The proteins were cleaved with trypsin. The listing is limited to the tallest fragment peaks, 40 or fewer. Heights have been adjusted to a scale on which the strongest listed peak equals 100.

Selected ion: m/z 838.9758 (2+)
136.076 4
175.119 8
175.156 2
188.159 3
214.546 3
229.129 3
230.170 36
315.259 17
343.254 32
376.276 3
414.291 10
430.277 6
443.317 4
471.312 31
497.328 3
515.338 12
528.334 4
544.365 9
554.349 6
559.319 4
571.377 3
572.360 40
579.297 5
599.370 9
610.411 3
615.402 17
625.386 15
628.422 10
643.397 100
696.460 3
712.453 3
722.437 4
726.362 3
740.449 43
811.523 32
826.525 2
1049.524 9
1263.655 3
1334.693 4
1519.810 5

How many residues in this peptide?
13 amino acid residues.

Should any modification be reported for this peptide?
Yes. Modification entry: a TMT 6/10/11-plex tag on the N-terminus.

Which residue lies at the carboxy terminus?
Arginine (R)

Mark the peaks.
mz,ion
136.076,Y immonium
175.119,y1
229.129,y2-NH3
230.170,tag ion
315.259,a1
343.254,b1
414.291,b2
430.277,y4
497.328,b3-H2O
515.338,b3
559.319,y5
610.411,b4-H2O
628.422,b4
826.525,b6
1049.524,y9
1263.655,y11
1334.693,y12

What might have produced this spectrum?
[+229.1629]-LATLPTYEEAIAR
Match confidence: 99%

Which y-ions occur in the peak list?
y1, y4, y5, y9, y11 and y12.

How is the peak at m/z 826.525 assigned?
m/z 826.525 is b6: the first 6 residues (LATLPT), charge 1+.

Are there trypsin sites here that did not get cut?
Missed cleavages: none.

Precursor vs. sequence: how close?
The calculated m/z is 838.9747, so the error is +1.4 ppm.